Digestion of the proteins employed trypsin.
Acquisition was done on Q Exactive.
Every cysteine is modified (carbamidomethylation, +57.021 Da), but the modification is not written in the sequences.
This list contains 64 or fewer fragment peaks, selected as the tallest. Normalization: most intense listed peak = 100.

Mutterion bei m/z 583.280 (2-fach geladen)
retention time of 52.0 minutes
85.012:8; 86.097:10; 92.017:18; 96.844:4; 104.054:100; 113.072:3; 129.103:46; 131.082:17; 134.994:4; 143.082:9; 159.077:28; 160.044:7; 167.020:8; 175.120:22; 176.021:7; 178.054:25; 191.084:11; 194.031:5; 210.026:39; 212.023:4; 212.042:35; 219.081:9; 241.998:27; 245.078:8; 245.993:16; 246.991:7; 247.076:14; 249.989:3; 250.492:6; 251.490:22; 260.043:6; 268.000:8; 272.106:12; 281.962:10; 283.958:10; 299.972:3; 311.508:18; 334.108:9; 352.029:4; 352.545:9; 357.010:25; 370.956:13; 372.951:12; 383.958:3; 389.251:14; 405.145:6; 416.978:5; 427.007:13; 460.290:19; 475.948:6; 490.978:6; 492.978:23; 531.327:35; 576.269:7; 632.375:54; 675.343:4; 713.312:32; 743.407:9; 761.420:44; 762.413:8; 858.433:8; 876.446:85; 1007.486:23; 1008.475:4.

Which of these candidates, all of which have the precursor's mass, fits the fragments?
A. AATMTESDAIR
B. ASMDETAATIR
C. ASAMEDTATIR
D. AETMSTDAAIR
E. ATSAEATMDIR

ASMDETAATIR, listed as B. Tally of matched b and y ions: 2 for A, 10 for B, 5 for C, 1 for D and 1 for E.

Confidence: confident
Assignments: immonium L/I (86.097); immonium M (104.054); a2 (131.082); internal-AA (143.082); b2 (159.077); y1 (175.120); internal-SM-CO (191.084); internal-SM (219.081); internal-DE (245.078); internal-MD (247.076); b3-H2O (272.106); internal-SMD (334.108); y3 (389.251); b4 (405.145); y4 (460.290); y5 (531.327); y6 (632.375); y7-H2O (743.407); y7 (761.420); y8-H2O (858.433); y8 (876.446); y9 (1007.486)